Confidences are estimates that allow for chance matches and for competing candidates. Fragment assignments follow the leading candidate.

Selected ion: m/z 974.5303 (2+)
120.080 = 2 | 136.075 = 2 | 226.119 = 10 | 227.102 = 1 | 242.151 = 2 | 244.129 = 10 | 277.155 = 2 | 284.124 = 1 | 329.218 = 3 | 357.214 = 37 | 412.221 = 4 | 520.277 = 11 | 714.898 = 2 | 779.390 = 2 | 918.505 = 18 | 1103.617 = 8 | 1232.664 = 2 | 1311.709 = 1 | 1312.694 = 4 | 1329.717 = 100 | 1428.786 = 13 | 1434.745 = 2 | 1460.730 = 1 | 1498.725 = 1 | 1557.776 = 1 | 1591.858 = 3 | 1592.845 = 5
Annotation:
y12+: 1329.717
b3+: 357.214
y8+: 918.505
y13+: 1428.786
b4+: 520.277
b2-H2O+: 226.119
b2+: 244.129
y10+: 1103.617
int PEGK: 412.221
y12-NH3+: 1312.694
y14+: 1591.858
a3+: 329.218
imm(F): 120.080
int LY: 277.155
y13++: 714.898
y11+: 1232.664
imm(Y): 136.075
int PE: 227.102
y12-H2O+: 1311.709
int PEG: 284.124
Hits: {"(+43.01)-SILYVPEGKPGLFELSR": "low"}

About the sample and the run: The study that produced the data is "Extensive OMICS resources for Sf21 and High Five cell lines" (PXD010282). Organisms in this study: Spodoptera frugiperda and Trichoplusia ni. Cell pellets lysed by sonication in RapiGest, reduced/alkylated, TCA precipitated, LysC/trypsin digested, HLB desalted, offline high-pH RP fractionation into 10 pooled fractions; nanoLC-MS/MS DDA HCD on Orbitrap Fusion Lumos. Conditions of this sample: strain: High Five; material: cells; extract: tryptic peptides, high pH reversed-phase prefractionated; method: MaxQuant Andromeda peak list, HCD FTMS. Digestion: trypsin. These are deconvoluted peaks, so an ion of higher charge, the precursor included, can appear at its 1+ m/z.